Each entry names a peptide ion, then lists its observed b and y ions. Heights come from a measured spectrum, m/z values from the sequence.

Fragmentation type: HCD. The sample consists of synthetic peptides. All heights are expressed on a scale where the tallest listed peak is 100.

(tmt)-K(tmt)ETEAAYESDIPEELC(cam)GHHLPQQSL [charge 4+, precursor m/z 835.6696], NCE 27
110.071[1.0] <immonium H> / 132.102[2.0] <y1> / 219.134[5.0] <y2> / 347.193[7.0] <y3>
358.739[3.0] <b2++> / 409.263[1.0] <b3++> / 473.784[3.0] <b4++> / 509.303[2.0] <b5++>
544.821[11.0] <b6++> / 572.304[40.0] <y5> / 588.783[1.0] <y10++> / 626.353[11.0] <b7++>
645.325[2.0] <y11++> / 685.388[4.0] <y6> / 690.874[14.0] <b8++> / 734.390[5.0] <b9++>
791.904[100.0] <b10++> / 822.447[3.0] <y7> / 822.894[17.0] <y14++> / 840.077[9.0] <b18+++>
848.446[65.0] <b11++> / 879.436[6.0] <y15++> / 885.764[32.0] <b19+++> / 923.458[65.0] <b20+++>
955.809[3.0] <b21+++> / 959.506[1.0] <y8> / 961.493[3.0] <b13++> / 998.495[13.0] <b22+++>
1016.527[4.0] <y9> / 1026.015[6.0] <b14++> / 1041.182[4.0] <b23+++> / 1082.557[1.0] <b15++>
1088.635[1.0] <b6> / 1176.558[4.0] <y10> / 1289.642[2.0] <y11> / 1644.780[2.0] <y14>

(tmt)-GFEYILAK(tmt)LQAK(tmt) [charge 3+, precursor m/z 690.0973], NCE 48
287.192[44.0] <b1> / 376.276[53.0] <y1> / 434.260[33.0] <b2> / 447.313[42.0] <y2>
523.360[4.0] <y5++> / 558.879[7.0] <y6++> / 563.303[100.0] <b3> / 575.371[28.0] <y3>
615.421[5.0] <y7++> / 688.456[28.0] <y4> / 690.918[13.0] <b8++> / 726.366[88.0] <b4>
747.460[4.0] <b9++> / 839.450[50.0] <b5> / 952.534[26.0] <b6> / 1023.571[14.0] <b7>
1045.713[3.0] <y5> / 1116.750[4.0] <y6> / 1229.835[3.0] <y7>

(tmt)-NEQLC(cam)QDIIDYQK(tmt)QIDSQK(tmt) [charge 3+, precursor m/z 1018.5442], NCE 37
344.213[32.0] <b1> / 376.276[38.0] <y1> / 473.256[48.0] <b2> / 504.334[11.0] <y2>
591.366[100.0] <y3> / 601.314[63.0] <b3> / 652.901[16.0] <y7++> / 706.393[36.0] <y4>
714.398[44.0] <b4> / 716.930[9.0] <y8++> / 798.461[74.0] <y9++> / 819.477[21.0] <y5>
855.975[14.0] <y10++> / 874.429[18.0] <b5> / 912.517[9.0] <y11++> / 947.536[22.0] <y6>
969.059[22.0] <y12++> / 1002.488[11.0] <b6> / 1054.048[9.0] <b13++> / 1117.515[50.0] <b7>
1118.078[11.0] <b14++> / 1170.617[5.0] <y15++> / 1227.159[6.0] <y16++> / 1230.599[16.0] <b8>
1232.133[17.0] <b16++> / 1291.188[3.0] <y17++> / 1304.794[6.0] <y7> / 1343.683[7.0] <b9>
1458.710[13.0] <b10>

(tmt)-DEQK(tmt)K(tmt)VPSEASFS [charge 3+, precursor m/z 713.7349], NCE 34
106.050[13.2] <y1> / 253.118[79.0] <y2> / 340.150[5.3] <y3> / 345.197[71.1] <b1>
474.240[31.6] <b2> / 480.282[18.4] <b4++> / 602.298[10.5] <b3> / 658.911[65.8] <b5++>
708.445[100.0] <b6++> / 724.315[26.3] <y7> / 769.453[2.6] <y10++> / 800.487[13.2] <b8++>
833.482[5.3] <y11++> / 865.009[57.9] <b9++> / 898.004[10.5] <y12++> / 900.527[31.6] <b10++>
944.043[36.9] <b11++> / 959.556[5.3] <b4> / 1180.641[2.6] <y9>

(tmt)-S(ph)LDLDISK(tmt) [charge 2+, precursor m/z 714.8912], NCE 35
376.276[45.0] <y1> / 397.169[34.0] <b1> / 463.308[51.0] <y2> / 510.253[2.0] <b2>
576.392[100.0] <y3> / 625.280[32.0] <b3> / 691.419[36.0] <y4> / 738.364[8.0] <b4>
804.503[59.0] <y5> / 853.391[25.0] <b5> / 919.530[24.0] <y6> / 966.475[5.0] <b6>
1032.614[22.0] <y7> / 1053.507[2.0] <b7>

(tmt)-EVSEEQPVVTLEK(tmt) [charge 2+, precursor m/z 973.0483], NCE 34
359.213[64.0] <b1> / 376.276[79.0] <y1> / 458.281[39.0] <b2> / 505.318[38.0] <y2>
545.313[22.0] <b3> / 618.402[26.0] <y3> / 674.356[39.0] <b4> / 719.450[61.0] <y4>
803.398[52.0] <b5> / 818.518[34.0] <y5> / 931.457[100.0] <b6> / 1014.640[94.0] <y7>
1028.510[6.0] <b7> / 1127.578[21.0] <b8> / 1142.698[20.0] <y8> / 1226.647[23.0] <b9>
1271.741[15.0] <y9> / 1487.815[20.0] <y11> / 1586.884[13.0] <y12>

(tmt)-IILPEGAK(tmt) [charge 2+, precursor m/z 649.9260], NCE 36
343.254[70.0] <b1> / 365.718[5.0] <y5++> / 376.276[17.0] <y1> / 447.313[5.0] <y2>
456.338[79.0] <b2> / 504.334[27.0] <y3> / 569.422[63.0] <b3> / 633.377[7.0] <y4>
730.430[100.0] <y5> / 795.518[5.0] <b5> / 843.514[24.0] <y6> / 852.539[2.0] <b6>
923.576[2.0] <b7> / 956.598[21.0] <y7>